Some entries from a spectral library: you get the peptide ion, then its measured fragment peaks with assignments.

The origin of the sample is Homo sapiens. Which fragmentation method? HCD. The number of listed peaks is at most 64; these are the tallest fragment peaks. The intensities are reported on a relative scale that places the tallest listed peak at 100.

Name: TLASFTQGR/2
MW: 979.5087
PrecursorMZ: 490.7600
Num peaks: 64
120.081 5 immonium F
129.103 9
130.087 2
136.076 2
142.123 2
143.118 5
147.113 4
158.093 3 y1-NH3
159.077 2 int(AS)
173.129 21
175.120 5 y1
183.113 5
183.150 2
187.145 100 a2
197.129 2 b2-H2O
199.181 19
201.124 29
207.113 2
211.108 2
211.145 3
215.140 44 b2
227.176 7
229.119 3
232.141 3 y2
235.146 2
244.166 4
248.161 2
258.146 2
263.140 3
286.177 6 b3
300.194 2
322.189 4
324.193 2
355.200 2 b4-H2O
360.201 4 y3
371.243 2
395.231 4
420.230 2
461.249 13 y4
477.242 4
482.262 3
495.256 2
506.264 2
518.315 6
524.273 5
595.346 3
608.317 14 y5
623.340 3
633.340 2
637.363 7
639.315 2
662.387 2
672.395 3
677.339 2 y6-H2O
681.375 9
695.349 35 y6
739.411 3
748.375 8 y7-H2O
751.389 11
752.392 22
754.383 8
766.387 90 y7
780.443 17
865.479 5
Reliability: 90%